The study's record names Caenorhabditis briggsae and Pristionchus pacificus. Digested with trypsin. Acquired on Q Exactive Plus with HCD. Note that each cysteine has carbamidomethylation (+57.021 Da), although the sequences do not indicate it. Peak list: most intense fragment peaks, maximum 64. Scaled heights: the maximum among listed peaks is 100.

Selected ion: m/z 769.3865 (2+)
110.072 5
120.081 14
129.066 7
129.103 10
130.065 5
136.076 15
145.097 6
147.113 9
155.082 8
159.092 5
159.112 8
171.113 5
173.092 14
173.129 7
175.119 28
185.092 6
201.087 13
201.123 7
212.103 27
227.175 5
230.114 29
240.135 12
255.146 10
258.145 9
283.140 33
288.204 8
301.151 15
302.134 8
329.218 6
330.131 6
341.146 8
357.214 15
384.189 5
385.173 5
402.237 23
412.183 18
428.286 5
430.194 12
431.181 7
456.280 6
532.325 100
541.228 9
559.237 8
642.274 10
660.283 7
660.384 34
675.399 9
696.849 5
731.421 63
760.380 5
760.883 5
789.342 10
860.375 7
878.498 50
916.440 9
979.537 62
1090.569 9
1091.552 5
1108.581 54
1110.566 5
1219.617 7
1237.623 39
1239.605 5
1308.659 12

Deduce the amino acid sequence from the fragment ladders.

Precursor: m/z 769.3865; charge: 2+; neutral mass: 1536.758 Da.

The y ions, taken from the C-terminus, build up from water plus a proton (19.018):
y1 175.119: +156.101 = R
y2 288.204: +113.085 = L/I
y4 532.325: +244.121 = a gap (could be F + P, or L/I + M, in either order)
y5 660.384: +128.059 = Q
y6 731.421: +71.037 = A
y7 878.498: +147.077 = F
y8 979.537: +101.039 = T
y9 1108.581: +129.044 = E
y10 1237.623: +129.042 = E
y11 1308.659: +71.036 = A
Remaining mass between the last y ion and MH+: 229.11 = a gap (could be Q + T, in either order)

b-ion series, N-terminus onward, starting at 1.007 (a proton):
b? 129.066: +128.059 = a gap (could be Q, or A + G, in either order)
b? 230.114: +101.048 = T
b? 301.151: +71.037 = A
b? 430.194: +129.043 = E
b? 559.237: +129.043 = E
b? 660.283: +101.046 = T

These steps get as far as [gap 128.059]TAEETFAQ[gap 244.121]LR, leaving the gaps open. Mass does not tell L from I, so L stands for either.

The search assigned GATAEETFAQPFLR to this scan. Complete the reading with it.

The gap of 128.059 is GA, calculated 128.059.
The gap of 244.121 is PF, calculated 244.121.
Total: 1536.757 Da calculated, 1536.758 Da from the precursor.

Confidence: 99%
What each peak is:
immonium F	120.081
b2	129.066
AT-28 internal	145.097
AT-18 internal	155.082
AT internal	173.092
y1	175.119
AE internal	201.087
b3-18	212.103
b3	230.114
b4-18	283.140
y2	288.204
b4	301.151
TAE internal	302.134
AEE internal	330.131
b5-18	412.183
b5	430.194
TAEE internal	431.181
y4	532.325
b6-18	541.228
b6	559.237
b7-18	642.274
b7	660.283
y5	660.384
y12-17^2+	696.849
y6	731.421
prec-18^2+	760.380
prec-18^2+ iso1	760.883
b8-18	789.342
b9-18	860.375
y7	878.498
y8	979.537
y9-18	1090.569
y9-17	1091.552
y9	1108.581
y10-18	1219.617
y10	1237.623
y11	1308.659